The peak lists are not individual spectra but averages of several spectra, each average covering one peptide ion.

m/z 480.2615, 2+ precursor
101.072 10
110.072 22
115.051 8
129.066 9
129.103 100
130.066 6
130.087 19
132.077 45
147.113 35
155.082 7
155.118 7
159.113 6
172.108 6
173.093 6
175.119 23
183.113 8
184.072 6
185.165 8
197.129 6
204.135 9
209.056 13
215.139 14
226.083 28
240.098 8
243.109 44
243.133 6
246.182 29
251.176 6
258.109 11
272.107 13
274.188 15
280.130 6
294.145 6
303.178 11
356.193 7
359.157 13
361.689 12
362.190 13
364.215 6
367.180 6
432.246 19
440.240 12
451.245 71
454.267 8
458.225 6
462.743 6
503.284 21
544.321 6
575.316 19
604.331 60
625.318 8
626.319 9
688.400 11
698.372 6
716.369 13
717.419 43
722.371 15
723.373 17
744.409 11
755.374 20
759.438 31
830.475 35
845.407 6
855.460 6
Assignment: NQITAGEVK (prob. 0.99)
Modifications: none
Elemental formula: C40H70N12O15
Calculated monoisotopic mass: 958.5084 Da
Intensity explained: 42%
Residues the ladder does not order: N1-Q2, G6-E7
Peak assignments: 147.11 y1; 246.18 y2; 432.25 y4; 503.28 y5; 604.33 y6; 717.42 y7; 243.11 b2; 356.19 b3; 129.10 y1-H2O; 130.09 y1-NH3; 226.08 b2-NH3; 240.10 internal AGE-H2O; 258.11 internal AGE; 359.16 internal TAGE; 101.07 Imm-Q

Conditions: organism=Escherichia coli. Fragmentation mode: HCD.